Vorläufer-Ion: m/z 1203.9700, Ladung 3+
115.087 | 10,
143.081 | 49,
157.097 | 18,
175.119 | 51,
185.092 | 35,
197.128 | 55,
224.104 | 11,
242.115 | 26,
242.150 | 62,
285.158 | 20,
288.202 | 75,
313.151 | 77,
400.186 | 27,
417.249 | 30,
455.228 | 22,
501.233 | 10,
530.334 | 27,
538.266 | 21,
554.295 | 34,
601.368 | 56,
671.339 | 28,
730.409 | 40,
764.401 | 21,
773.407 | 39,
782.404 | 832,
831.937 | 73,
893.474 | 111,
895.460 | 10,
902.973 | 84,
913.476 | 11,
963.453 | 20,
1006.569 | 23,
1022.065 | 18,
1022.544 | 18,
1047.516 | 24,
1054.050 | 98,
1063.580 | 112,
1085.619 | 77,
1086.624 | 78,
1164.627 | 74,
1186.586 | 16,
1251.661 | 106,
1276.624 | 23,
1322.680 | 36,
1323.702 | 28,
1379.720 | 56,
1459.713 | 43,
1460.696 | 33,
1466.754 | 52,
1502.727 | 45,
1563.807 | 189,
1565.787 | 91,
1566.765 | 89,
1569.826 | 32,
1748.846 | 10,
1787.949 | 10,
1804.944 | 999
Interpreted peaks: 1804.94 -> b(16); 782.40 -> y(15)++; 1563.81 -> y(15); 1063.58 -> y(9); 893.47 -> y(7); 1251.66 -> y(11); 902.97 -> b(16)++; 313.15 -> b(3); 288.20 -> y(2); 1164.63 -> y(10); 831.94 -> y(16)++; 242.15 -> internal-AAV; 601.37 -> y(5); 1379.72 -> y(13); 197.13 -> internal-VP; 1466.75 -> y(14); 175.12 -> y(1); 143.08 -> internal-AA; 730.41 -> y(6); 773.41 -> y(15)-H2O++; 1322.68 -> y(12); 185.09 -> internal-PS; 417.25 -> y(3); 400.19 -> internal-PSGAS; 530.33 -> y(4); 242.12 -> internal-PSG; 1006.57 -> y(8); 285.16 -> a(3); 157.10 -> internal-PS-CO; 224.10 -> internal-PSG-H2O; 501.23 -> internal-PSGAST; 115.09 -> internal-AA-CO; 1787.95 -> b(16)-NH3
Candidate: NPTVEVDLFTSKGLFRAAVPSGASTGIYEALELR at M+1 (prob. 0.90)
Modified residues: none; Chemical formula: C162H258N42O51; Theoretical neutral mass: 3607.8886 Da; Intensity explained: 80%; Organism: Homo sapiens; Measured neutral mass: 3608.888 Da (M+1 peak); Order not fixed by the main ion series: N1-T3, V4-R16

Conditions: The material is from Homo sapiens. Sample details: strain: MCF7; material: cell line. Precursors were fragmented using HCD.